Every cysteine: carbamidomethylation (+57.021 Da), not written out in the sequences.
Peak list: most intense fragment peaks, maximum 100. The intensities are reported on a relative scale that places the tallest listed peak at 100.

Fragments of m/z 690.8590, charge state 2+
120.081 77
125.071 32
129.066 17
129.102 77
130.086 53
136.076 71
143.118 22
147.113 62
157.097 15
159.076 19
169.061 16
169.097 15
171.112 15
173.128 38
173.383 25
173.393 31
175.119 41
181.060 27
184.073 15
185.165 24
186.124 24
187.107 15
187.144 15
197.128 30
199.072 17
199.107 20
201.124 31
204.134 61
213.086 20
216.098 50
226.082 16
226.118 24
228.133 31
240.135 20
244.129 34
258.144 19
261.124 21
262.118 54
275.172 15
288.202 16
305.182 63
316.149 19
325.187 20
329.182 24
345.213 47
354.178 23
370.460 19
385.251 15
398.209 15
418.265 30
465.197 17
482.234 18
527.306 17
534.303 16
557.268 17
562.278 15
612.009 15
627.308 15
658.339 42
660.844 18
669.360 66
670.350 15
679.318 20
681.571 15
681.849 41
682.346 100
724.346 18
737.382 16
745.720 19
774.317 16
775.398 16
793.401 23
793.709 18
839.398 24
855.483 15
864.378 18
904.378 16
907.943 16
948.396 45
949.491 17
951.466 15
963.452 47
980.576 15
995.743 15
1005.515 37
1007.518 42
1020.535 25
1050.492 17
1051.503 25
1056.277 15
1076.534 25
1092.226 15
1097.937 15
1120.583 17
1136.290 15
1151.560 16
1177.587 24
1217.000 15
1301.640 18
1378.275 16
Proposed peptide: (+43.01)-IRDEYSGVLTGK
Est. probability: 0.65
Measured neutral mass: 1379.703 Da
Explained peaks:
- a1+, 129.102
- y1-NH3+, 130.086
- imm. Y, 136.076
- y1+, 147.113
- b1+, 157.097
- y2-H2O+, 186.124
- y2-NH3+, 187.107
- y2+, 204.134
- int(SGV-H2O), 226.118
- int(SGV), 244.129
- y3+, 305.182
- y4+, 418.265
- b8++, 482.234
- b4+, 557.268
- p-H2O++, 681.849
- p-NH3++, 682.346
- b7+, 864.378
- b8+, 963.452
- y10-NH3+, 1051.503
- b9+, 1076.534
- b10+, 1177.587

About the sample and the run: Experimental condition: organism: human gut microbiota; material: fecal microbes (stool). Cleaved with trypsin. Instrument and fragmentation method: Orbitrap Fusion, HCD.